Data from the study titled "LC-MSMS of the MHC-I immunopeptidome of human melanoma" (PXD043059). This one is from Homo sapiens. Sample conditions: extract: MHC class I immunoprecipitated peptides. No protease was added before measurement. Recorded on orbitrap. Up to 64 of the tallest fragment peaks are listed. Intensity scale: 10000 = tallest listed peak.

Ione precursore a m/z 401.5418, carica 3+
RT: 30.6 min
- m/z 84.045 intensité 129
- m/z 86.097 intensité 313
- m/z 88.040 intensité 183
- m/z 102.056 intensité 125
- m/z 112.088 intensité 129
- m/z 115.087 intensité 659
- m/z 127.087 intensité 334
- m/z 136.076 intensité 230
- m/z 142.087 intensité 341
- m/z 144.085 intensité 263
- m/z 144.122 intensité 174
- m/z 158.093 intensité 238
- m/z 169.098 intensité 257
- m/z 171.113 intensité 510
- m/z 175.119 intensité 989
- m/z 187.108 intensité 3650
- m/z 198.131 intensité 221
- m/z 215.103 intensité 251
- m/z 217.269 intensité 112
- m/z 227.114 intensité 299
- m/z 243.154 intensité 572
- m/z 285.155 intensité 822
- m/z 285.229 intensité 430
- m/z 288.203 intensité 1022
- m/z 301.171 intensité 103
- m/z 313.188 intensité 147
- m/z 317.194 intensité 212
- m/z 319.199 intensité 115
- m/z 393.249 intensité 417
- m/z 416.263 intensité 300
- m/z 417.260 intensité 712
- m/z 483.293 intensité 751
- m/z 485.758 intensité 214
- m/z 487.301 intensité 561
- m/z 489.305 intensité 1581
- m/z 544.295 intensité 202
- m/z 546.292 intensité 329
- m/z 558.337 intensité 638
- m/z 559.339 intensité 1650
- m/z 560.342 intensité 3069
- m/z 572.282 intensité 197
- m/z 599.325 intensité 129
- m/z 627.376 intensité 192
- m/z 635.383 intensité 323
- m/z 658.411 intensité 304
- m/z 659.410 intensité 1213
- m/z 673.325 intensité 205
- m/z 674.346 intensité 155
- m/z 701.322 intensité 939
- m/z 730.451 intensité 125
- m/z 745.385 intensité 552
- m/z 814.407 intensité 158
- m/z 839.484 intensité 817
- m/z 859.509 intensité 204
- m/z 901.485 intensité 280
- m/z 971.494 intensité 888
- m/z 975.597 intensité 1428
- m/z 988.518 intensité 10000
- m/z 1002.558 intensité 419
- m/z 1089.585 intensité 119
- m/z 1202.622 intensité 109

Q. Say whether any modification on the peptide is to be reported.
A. Modifications to report: none.

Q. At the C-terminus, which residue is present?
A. R (arginine).

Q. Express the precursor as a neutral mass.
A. 1201.604 Da. Working: subtract the proton mass 1.00728 from the m/z, then multiply by 3.

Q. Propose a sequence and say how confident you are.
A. DVSRAQEELR
Match probability: 99%

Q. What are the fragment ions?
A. Imm-E-H2O 84.05; Imm-L/I 86.10; a(1)+ 88.04; Imm-E 102.06; Imm-R-NH3 112.09; y(1)-NH3+ 158.09; y(1)+ 175.12; a(2)+ 187.11; b(2)+ 215.10; y(2)+ 288.20; y(8)-H2O++ 485.76; y(9)++ 544.30; y(4)+ 546.29; y(5)+ 674.35; y(6)+ 745.39; y(7)+ 901.49; y(8)-NH3+ 971.49; y(8)+ 988.52

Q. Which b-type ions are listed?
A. b2.

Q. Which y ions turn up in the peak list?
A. y1, y2, y4, y5, y6, y7, y8 and y9.

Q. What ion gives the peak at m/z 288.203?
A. The ion at m/z 288.203 is y(2)+, corresponding to the last 2 residues (LR), charge 1+.

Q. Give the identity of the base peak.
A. m/z 988.518 corresponds to y(8)+, i.e. the last 8 residues (SRAQEELR), charge 1+.